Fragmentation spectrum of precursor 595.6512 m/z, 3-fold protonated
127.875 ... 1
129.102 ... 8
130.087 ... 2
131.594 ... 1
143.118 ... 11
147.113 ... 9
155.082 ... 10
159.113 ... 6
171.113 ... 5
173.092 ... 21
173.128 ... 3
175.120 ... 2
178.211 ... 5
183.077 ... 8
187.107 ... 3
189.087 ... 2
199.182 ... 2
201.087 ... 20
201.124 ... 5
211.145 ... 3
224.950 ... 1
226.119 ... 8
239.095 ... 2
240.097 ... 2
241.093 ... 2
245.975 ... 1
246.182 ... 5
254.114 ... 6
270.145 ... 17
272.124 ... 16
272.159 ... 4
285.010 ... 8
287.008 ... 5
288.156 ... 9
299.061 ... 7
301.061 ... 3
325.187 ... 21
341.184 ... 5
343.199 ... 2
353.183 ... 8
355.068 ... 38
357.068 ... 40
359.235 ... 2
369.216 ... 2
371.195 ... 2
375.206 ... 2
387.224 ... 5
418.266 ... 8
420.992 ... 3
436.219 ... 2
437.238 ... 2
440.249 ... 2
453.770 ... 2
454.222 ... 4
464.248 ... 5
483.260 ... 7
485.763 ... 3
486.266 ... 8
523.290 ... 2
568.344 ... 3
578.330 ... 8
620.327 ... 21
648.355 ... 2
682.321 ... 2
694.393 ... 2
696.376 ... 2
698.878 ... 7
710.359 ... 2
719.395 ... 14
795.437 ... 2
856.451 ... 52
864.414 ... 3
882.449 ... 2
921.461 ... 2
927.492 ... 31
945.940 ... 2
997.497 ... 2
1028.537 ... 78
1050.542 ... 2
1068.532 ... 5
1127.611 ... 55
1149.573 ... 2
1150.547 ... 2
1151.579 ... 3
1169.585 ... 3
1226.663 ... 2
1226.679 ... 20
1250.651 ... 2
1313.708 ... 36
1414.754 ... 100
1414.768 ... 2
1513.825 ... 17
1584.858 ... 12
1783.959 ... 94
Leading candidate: EAAVTSVVTAHVSDATVK, almost certain
Modified residues: none; Monoisotopic mass: 1783.9316 Da; Mass error: +0.1 ppm; Bond coverage: 14 of 17; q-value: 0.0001; Neutral mass: 1783.932 Da
Assignments: 147.113 = y1; 246.182 = y2; 418.266 = y4; 620.327 = y6; 719.395 = y7; 856.451 = y8; 927.492 = y9; 464.248 = y9++; 1028.537 = y10; 1127.611 = y11; 1226.679 = y12; 1313.708 = y13; 1414.754 = y14; 1513.825 = y15; 1584.858 = y16; 201.087 = b2; 272.124 = b3; 371.195 = b4; 129.102 = y1-H2O; 130.087 = y1-NH3; 201.124 = y4-NH3++; 648.355 = y13-H2O++; 698.878 = y14-H2O++; 183.077 = b2-H2O; 254.114 = b3-H2O; 353.183 = b4-H2O; 173.092 = a2; 343.199 = a4; 143.118 = internal-AV-CO; 159.113 = internal-SV-CO; 171.113 = internal-AV; 187.107 = internal-SV; 189.087 = internal-TS; 270.145 = internal-VTS-H2O; 272.159 = internal-AVT; 288.156 = internal-VTS; 387.224 = internal-VTSV

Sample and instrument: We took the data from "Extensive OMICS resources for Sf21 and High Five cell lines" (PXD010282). Species listed for the study: Spodoptera frugiperda and Trichoplusia ni. Experimental condition: strain: High Five; material: cells; extract: tryptic peptides, high pH reversed-phase prefractionated; method: MaxQuant Andromeda peak list, HCD FTMS. Digestion of the proteins employed trypsin. Where isotope peaks gave a fragment's charge, it was converted to its singly charged m/z.